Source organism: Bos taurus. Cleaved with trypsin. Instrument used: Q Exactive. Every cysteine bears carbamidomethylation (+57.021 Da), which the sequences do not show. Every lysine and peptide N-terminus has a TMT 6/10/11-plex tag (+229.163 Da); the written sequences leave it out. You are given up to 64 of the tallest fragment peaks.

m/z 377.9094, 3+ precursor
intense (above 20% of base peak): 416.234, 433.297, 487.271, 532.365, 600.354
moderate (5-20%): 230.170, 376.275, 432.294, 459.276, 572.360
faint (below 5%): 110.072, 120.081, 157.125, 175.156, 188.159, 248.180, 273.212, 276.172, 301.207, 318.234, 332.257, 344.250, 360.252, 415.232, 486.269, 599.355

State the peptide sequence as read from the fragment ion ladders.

The precursor, m/z 377.9094 with charge state 3+, has neutral mass 1130.706 Da.

Beginning at water plus a proton (19.018), read the y ions from the C-terminus:
y1 376.275: +357.257 = K(+229.16)
y2 433.297: +57.022 = G
y3 532.365: +99.068 = V
Final y -> MH+: 599.35 = residues left unassigned

b series (read from the N-terminus; start 1.007, a proton):
b1 301.207: +300.200 = A with the terminal +229.16
b2 416.234: +115.027 = D
b3 487.271: +71.037 = A
b4 600.354: +113.083 = L/I
MH+ - H2O - last b ion: 513.35 = a gap that may be K(+229.16) + R (this step gives no order)

ADALVGK, calculated mass 1130.707 Da, is the peptide that was matched. The mass differences alone cannot distinguish L from I.

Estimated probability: 99%
Peak labels: y2 (433.297), b3 (487.271), b2 (416.234), b4 (600.354), y3 (532.365), intact tag (230.170), a3 (459.276), a4 (572.360), y1 (376.275), b1 (301.207), a1 (273.212)